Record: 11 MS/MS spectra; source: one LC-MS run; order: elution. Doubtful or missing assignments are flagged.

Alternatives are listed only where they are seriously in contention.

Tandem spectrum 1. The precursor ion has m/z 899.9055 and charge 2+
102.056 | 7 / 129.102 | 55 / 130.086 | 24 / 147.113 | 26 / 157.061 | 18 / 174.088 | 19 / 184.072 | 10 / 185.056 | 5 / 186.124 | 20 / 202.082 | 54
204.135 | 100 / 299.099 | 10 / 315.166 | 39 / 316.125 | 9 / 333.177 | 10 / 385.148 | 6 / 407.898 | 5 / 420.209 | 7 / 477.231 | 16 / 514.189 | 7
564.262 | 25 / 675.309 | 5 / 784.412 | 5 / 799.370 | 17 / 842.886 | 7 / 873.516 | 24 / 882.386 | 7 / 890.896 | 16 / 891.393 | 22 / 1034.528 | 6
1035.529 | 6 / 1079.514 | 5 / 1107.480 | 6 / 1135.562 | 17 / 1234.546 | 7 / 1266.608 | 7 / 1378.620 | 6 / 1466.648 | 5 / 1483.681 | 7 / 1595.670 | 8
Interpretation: NSNSEMTSRVQSGSEGK with an M+1 precursor, 99%
Bond coverage: 11 of 16 | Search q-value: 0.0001 | Protein match: E3 SUMO-protein ligase RanBP2 (Ranbp2, Q9ERU9) | Neutral mass: 1797.796 Da (M+1 peak)
Peak labels: y_1 = 147.113, y_2 = 204.135, y_3 = 333.177, y_4 = 420.209, y_5 = 477.231, y_6 = 564.262, y_10 = 1034.528, y_11 = 1135.562, y_12 = 1266.608, b_2 = 202.082, b_3 = 316.125, b_11 = 1234.546, y_1-H2O = 129.102, y_1-NH3 = 130.086, y_2-H2O = 186.124, y_3-H2O = 315.166, b_2-H2O = 184.072, b_2-NH3 = 185.056, b_3-NH3 = 299.099, b_4-H2O = 385.148, b_5-H2O = 514.189, a_2 = 174.088, p-NH3++ = 890.896, immonium E = 102.056, p-NH3++ isotope = 891.393, y_10 isotope = 1035.529

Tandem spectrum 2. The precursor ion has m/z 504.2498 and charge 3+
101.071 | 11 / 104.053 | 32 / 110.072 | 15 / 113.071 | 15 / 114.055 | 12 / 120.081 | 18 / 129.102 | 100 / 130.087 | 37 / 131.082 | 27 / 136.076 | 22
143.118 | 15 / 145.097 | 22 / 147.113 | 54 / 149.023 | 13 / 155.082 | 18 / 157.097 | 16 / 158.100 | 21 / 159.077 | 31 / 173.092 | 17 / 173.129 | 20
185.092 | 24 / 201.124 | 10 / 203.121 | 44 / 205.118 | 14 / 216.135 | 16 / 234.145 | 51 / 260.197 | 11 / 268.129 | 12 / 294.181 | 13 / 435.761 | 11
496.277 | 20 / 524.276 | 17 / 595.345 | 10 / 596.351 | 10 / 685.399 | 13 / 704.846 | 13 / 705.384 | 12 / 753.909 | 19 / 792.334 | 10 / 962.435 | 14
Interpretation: TGLSRSVSC[Carbamidomethyl]DNVSK with an M+1 precursor, 85%
Bond coverage: 4 of 13 | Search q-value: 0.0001 | Protein match: Integrator complex subunit 12 (Ints12, Q9D168) | Neutral mass: 1509.728 Da (M+1 peak)
Peak labels: y_1 = 147.113, y_2 = 234.145, y_13++ = 704.846, b_2 = 159.077, y_1-H2O = 129.102, y_1-NH3 = 130.087, y_2-H2O = 216.135, y_7-NH3 = 792.334, a_2 = 131.082

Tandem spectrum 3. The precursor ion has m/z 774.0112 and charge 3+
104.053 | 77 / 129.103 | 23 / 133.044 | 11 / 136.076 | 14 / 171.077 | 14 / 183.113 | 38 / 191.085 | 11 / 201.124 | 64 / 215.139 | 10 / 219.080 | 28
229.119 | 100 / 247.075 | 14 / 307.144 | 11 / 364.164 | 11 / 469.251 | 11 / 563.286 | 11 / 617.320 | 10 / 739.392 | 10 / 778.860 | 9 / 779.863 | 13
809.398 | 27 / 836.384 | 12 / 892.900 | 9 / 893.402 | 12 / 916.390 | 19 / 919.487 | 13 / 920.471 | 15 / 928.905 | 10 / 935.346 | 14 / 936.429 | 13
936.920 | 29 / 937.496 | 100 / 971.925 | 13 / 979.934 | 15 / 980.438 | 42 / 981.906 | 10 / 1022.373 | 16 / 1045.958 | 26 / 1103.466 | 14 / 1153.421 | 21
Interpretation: IDMSSNN[Deamidated]GC[Carbamidomethyl]MRDPTLYRC[Carbamidomethyl]K with an M+1 precursor, 80%; or IDMSSNNGC[Carbamidomethyl]MRDPTLYRC[Carbamidomethyl]K with an M+2 precursor, 5%
The 1 Da shift has two readings: isotope or deamidation.
Protein match: Bifunctional glutamate/proline--tRNA ligase (Eprs1, Q8CGC7) | Neutral mass: 2319.012 Da (M+1 peak)
Peak labels (best match): y_2 = 307.144, y_5 = 739.392, y_7 = 937.496, y_7++ = 469.251, y_12++ = 778.860, y_13++ = 836.384, y_14++ = 893.402, y_15++ = 936.920, y_16++ = 980.438, y_17++ = 1045.958, y_18++ = 1103.466, b_2 = 229.119, y_1-H2O = 129.103, y_7-H2O = 919.487, y_7-NH3 = 920.471, y_16-NH3++ = 971.925, a_2 = 201.124, internal-MS-CO = 191.085, internal-TL = 215.139, internal-MS = 219.080, internal-DM = 247.075, immonium M = 104.053, immonium C(cam) = 133.044, immonium Y = 136.076

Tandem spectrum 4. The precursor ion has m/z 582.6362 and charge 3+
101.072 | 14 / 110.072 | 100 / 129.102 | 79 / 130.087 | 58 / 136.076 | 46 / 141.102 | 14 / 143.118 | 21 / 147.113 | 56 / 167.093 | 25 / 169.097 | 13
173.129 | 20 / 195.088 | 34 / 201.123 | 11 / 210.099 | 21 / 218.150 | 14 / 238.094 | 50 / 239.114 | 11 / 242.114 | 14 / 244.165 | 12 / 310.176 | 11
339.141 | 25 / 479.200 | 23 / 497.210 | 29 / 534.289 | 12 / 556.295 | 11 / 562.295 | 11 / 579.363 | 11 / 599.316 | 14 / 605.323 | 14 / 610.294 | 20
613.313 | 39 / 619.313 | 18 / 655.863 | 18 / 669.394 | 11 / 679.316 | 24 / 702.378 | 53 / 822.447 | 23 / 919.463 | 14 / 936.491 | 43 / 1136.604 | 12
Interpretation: [Carbamyl]-GHTTGLSLNNERLYK, 90%
Error: +0.6 ppm | Bond coverage: 9 of 14 | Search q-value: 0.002 | Protein match: Microsomal triglyceride transfer protein large subunit (Mttp, O08601) | Neutral mass: 1744.887 Da
Peak labels: y_1 = 147.113, y_2 = 310.176, y_4 = 579.363, y_6 = 822.447, y_7 = 936.491, y_9 = 1136.604, b_2 = 238.094, b_3 = 339.141, b_5 = 497.210, b_6 = 610.294, y_1-H2O = 129.102, y_1-NH3 = 130.087, y_7-NH3 = 919.463, b_5-H2O = 479.200, b_7-H2O = 679.316, a_2 = 210.099, internal-LS-CO = 173.129, internal-LS = 201.123, internal-HT = 239.114, internal-ERLY = 562.295, immonium H = 110.072, immonium Y = 136.076

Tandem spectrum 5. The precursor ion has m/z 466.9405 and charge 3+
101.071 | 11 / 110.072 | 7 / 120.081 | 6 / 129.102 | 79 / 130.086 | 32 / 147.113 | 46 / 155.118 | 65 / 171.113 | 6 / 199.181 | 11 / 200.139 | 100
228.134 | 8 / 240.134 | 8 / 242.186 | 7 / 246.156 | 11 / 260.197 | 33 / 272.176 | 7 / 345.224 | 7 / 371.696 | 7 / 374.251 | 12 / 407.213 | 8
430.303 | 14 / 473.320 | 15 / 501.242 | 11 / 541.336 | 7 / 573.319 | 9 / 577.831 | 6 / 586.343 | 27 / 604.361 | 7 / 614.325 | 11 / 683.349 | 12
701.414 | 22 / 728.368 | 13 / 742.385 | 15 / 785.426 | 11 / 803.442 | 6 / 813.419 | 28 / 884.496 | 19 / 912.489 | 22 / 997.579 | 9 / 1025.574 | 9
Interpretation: [Carbamidomethyl]-GITRENLQAVLK, 70%
Neutral mass: 1397.800 Da
Peak labels: y_1 = 147.113, y_2 = 260.197, y_4 = 430.303, y_10++ = 586.343, b_2 = 228.134, b_5 = 614.325, b_6 = 728.368, y_1-H2O = 129.102, y_1-NH3 = 130.086, y_2-H2O = 242.186, y_5-NH3 = 541.336, y_10-NH3++ = 577.831, a_2 = 200.139, internal-TREN = 501.242, immonium Q = 101.071

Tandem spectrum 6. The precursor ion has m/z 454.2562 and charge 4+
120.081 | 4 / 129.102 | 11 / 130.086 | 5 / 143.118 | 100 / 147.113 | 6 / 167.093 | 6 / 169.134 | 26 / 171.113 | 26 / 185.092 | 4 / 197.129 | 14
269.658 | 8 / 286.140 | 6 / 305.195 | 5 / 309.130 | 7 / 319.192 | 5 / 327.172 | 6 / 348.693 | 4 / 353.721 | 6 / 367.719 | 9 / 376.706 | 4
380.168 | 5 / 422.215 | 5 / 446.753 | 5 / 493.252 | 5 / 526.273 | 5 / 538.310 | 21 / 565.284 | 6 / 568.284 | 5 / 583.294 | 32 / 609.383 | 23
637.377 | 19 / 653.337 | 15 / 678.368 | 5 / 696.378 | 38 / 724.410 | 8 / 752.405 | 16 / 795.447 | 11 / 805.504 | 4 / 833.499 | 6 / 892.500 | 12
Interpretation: GLDPARVNVPVIGGH[Carbamidomethyl]AGK, 35%
Neutral mass: 1812.996 Da
Peak labels: y_1 = 147.113, y_5 = 526.273, y_6 = 583.294, y_7 = 696.378, y_7++ = 348.693, y_8 = 795.447, y_9 = 892.500, y_9++ = 446.753, b_2 = 171.113, b_3 = 286.140, y_1-H2O = 129.102, y_1-NH3 = 130.086, a_2 = 143.118, internal-VP-CO = 169.134, internal-VP = 197.129, internal-GGH[Carbamidomethyl] = 309.130, internal-GGH[Carbamidomethyl]A = 380.168, internal-IGGH[Carbamidomethyl] = 422.215, internal-PARVN = 538.310, internal-PARVNV = 637.377

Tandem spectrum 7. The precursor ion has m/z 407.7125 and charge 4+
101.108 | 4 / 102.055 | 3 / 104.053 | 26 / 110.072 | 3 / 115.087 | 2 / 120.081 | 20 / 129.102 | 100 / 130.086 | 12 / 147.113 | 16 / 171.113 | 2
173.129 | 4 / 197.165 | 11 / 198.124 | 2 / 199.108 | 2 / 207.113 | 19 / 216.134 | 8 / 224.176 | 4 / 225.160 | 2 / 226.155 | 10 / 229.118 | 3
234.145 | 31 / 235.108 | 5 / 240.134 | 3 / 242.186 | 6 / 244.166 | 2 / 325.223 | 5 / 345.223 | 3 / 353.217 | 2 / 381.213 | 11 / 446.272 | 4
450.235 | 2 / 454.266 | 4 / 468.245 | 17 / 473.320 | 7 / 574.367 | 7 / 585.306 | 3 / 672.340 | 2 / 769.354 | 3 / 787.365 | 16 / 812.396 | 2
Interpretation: KIPKVEMSDMSFSK with an M+1 precursor, 90%
Bond coverage: 5 of 13 | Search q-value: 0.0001 | Protein match: Beta-2-microglobulin (B2m, P01887) | Neutral mass: 1626.821 Da (M+1 peak)
Peak labels: y_1 = 147.113, y_2 = 234.145, y_3 = 381.213, y_4 = 468.245, b_2 = 242.186, y_1-H2O = 129.102, y_1-NH3 = 130.086, y_2-H2O = 216.134, y_4-H2O = 450.235, b_2-H2O = 224.176, b_2-NH3 = 225.160, a_1 = 101.108, internal-SF-CO = 207.113, internal-PK = 226.155, internal-VE = 229.118, internal-SF = 235.108, internal-PKV = 325.223, internal-PKVE = 454.266, internal-PKVEM = 585.306, internal-PKVEMS = 672.340, immonium E = 102.055, immonium M = 104.053, immonium F = 120.081

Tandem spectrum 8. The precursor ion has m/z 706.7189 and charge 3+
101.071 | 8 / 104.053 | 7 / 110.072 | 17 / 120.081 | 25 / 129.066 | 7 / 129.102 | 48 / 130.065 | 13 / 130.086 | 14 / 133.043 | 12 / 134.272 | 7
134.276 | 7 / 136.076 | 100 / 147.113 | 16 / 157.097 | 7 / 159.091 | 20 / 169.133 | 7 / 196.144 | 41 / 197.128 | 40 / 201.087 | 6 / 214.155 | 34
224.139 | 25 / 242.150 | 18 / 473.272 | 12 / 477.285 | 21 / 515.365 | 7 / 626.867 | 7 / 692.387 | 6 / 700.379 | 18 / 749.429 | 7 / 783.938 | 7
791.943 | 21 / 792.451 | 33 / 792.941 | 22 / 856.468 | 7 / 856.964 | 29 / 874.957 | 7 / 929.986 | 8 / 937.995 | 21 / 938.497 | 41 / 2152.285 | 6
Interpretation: QLYESLMAAHVSRDRVIK with an M+2 precursor, 90%
Bond coverage: 5 of 17 | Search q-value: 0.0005 | Protein match: Protein MIX23 (Mix23, Q8R3Q6) | Neutral mass: 2117.135 Da (M+2 peak)
Peak labels: y_1 = 147.113, y_4 = 515.365, y_14++ = 791.943, y_15++ = 856.468, y_16++ = 937.995, b_2 = 242.150, y_1-H2O = 129.102, y_1-NH3 = 130.086, b_2-H2O = 224.139, a_1 = 101.071, a_2 = 214.155, p-NH3+++ = 700.379, immonium M = 104.053, immonium H = 110.072, immonium Y = 136.076, y_14++ isotope = 792.451, y_15++ isotope = 856.964, y_16++ isotope = 938.497

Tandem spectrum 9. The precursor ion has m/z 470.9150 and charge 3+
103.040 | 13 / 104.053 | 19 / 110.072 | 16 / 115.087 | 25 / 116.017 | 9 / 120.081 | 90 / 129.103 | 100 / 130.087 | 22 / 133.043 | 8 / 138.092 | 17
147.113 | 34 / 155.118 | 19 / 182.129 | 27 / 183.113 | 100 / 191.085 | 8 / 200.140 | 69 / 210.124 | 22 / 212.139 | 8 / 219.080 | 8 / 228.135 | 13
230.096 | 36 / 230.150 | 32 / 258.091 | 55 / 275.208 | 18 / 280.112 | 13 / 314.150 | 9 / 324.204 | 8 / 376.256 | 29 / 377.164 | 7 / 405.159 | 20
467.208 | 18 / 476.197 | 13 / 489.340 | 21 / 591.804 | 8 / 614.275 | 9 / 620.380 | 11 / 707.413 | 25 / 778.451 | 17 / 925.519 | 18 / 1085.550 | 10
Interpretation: QVPC[Carbamidomethyl]FASMLTKK with an M+1 precursor, 99%
Bond coverage: 10 of 11 | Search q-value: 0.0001 | Protein match: Caspase-6 (Casp6, O08738) | Neutral mass: 1409.723 Da (M+1 peak)
Peak labels: y_1 = 147.113, y_2 = 275.208, y_3 = 376.256, y_4 = 489.340, y_5 = 620.380, y_6 = 707.413, y_7 = 778.451, y_8 = 925.519, y_9 = 1085.550, y_10++ = 591.804, b_2 = 228.135, y_1-H2O = 129.103, y_1-NH3 = 130.087, b_2-H2O = 210.124, b_4-H2O = 467.208, b_5-H2O = 614.275, a_2 = 200.140, internal-SM-CO = 191.085, internal-TK-H2O = 212.139, internal-SM = 219.080, internal-PC[Carbamidomethyl]-CO = 230.096, internal-TK = 230.150, internal-PC[Carbamidomethyl] = 258.091, internal-PC[Carbamidomethyl]F = 405.159, internal-PC[Carbamidomethyl]FA = 476.197, immonium M = 104.053, immonium F = 120.081, immonium C(cam) = 133.043

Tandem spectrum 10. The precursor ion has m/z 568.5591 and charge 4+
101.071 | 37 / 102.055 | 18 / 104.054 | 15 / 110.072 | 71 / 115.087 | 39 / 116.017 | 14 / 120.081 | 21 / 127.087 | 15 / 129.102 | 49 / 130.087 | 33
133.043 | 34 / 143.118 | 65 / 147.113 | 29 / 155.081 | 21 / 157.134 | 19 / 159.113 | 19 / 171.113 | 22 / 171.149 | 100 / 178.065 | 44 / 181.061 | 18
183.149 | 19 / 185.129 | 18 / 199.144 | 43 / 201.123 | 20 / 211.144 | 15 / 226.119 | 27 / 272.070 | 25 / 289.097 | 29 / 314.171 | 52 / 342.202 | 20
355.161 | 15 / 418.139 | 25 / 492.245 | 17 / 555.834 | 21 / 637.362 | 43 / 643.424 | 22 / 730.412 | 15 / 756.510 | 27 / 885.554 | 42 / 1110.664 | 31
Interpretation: C[Carbamidomethyl]QEPLHGPLQPQELVRLQK with an M+1 precursor, 90%
Bond coverage: 7 of 18 | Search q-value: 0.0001 | Protein match: Serine/threonine-protein kinase MRCK gamma (Cdc42bpg, Q80UW5) | Neutral mass: 2270.207 Da (M+1 peak)
Peak labels: y_1 = 147.113, y_5 = 643.424, y_6 = 756.510, y_7 = 885.554, y_9 = 1110.664, y_9++ = 555.834, b_2 = 289.097, b_3 = 418.139, y_1-H2O = 129.102, y_1-NH3 = 130.087, b_2-NH3 = 272.070, a_1 = 133.043, internal-ELV = 342.202, internal-QEP = 355.161, immonium Q = 101.071, immonium E = 102.055, immonium H = 110.072

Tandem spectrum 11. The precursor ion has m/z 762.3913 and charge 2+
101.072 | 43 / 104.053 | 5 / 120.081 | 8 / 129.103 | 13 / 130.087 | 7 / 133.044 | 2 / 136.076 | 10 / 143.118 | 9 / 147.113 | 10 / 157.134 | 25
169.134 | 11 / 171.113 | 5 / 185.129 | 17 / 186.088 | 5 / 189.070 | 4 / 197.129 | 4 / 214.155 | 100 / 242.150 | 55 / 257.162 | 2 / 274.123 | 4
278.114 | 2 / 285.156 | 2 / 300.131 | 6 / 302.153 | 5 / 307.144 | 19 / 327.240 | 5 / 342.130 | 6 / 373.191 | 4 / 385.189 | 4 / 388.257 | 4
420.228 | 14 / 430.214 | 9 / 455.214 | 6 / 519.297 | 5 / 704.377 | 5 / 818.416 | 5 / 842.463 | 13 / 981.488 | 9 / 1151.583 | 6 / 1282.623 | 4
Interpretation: [Carbamidomethyl]-ALMGLYNGQVLC[Carbamidomethyl]K, 70%
Neutral mass: 1522.768 Da
Peak labels: y_1 = 147.113, y_2 = 307.144, y_3 = 420.228, y_4 = 519.297, y_6 = 704.377, y_7 = 818.416, y_8 = 981.488, y_10 = 1151.583, y_11 = 1282.623, b_2 = 242.150, b_3 = 373.191, b_4 = 430.214, y_1-H2O = 129.103, y_1-NH3 = 130.087, a_1 = 101.072, a_2 = 214.155, internal-GL-CO = 143.118, internal-GL = 171.113, internal-GQ = 186.088, internal-MG = 189.070, internal-LC[Carbamidomethyl] = 274.123, internal-YN = 278.114, internal-GQV = 285.156, internal-NGQ = 300.131, internal-LMG = 302.153, immonium M = 104.053, immonium C(cam) = 133.044, immonium Y = 136.076

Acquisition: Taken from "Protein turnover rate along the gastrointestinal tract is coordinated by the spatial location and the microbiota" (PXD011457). The sample comes from Mus musculus. Conditions of this sample: fraction: SAX fraction pH 11. Digestion enzyme: trypsin. The data were collected using HCD fragmentation.